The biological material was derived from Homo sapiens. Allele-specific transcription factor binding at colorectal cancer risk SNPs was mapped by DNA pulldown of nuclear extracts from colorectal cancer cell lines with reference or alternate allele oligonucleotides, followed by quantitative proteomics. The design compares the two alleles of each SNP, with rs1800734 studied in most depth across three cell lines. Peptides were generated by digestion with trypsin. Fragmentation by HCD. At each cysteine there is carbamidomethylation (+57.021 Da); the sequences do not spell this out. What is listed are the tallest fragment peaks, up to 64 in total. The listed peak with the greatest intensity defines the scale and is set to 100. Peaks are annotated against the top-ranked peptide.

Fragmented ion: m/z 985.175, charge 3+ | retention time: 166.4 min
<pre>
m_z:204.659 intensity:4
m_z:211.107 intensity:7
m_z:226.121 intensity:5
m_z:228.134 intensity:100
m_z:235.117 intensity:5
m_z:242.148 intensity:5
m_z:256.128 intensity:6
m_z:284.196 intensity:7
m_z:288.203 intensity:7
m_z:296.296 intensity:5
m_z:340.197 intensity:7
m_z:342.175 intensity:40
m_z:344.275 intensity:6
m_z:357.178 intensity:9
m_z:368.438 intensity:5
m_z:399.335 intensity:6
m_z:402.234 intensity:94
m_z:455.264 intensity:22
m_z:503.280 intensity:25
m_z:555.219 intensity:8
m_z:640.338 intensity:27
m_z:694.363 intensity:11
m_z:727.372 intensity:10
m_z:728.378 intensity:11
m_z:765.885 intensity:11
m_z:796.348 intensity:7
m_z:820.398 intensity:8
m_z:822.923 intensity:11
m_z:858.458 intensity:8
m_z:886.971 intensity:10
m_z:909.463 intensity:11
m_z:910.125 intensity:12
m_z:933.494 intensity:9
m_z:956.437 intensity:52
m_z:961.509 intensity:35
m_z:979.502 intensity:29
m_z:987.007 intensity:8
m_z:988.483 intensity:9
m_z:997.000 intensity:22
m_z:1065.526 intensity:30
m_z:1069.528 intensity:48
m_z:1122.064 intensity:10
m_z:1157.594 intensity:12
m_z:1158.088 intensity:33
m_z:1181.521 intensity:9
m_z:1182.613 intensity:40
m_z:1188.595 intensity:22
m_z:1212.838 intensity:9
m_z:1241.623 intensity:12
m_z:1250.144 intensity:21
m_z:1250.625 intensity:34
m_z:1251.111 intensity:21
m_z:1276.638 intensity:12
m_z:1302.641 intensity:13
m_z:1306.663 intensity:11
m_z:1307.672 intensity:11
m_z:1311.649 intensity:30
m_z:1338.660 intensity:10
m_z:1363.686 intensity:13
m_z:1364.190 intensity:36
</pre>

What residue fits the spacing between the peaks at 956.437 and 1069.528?
Between the peaks lies a gap of 113.091, matching leucine or isoleucine (L/I), for which the residue mass is 113.084.

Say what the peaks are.
402.234 y4, 503.280 y5, 727.372 y7, 956.437 y9, 1069.528 y10, 1182.613 y11, 1311.649 y12, 997.000 y18++, 1065.526 y19++, 1122.064 y20++, 1250.144 y23++, 1306.663 y24++, 1363.686 y25++, 909.463 y25+++, 228.134 b2, 342.175 b3, 455.264 b4, 640.338 b6, 961.509 b9, 1302.641 b12, 1157.594 b21++, 1276.638 b23++, 988.483 y18-NH3++, 1241.623 y23-NH3++, 211.107 b2-NH3, 694.363 b7-NH3, 979.502 precursor-NH3+++, 235.117 int HP, 256.128 int TPG, 357.178 int EIN, 1158.088 b21++ isotope, 1364.190 y25++ isotope

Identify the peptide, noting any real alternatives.
NLNLNAALHPDEINIEILNDSHTPGTK (confidence 99%)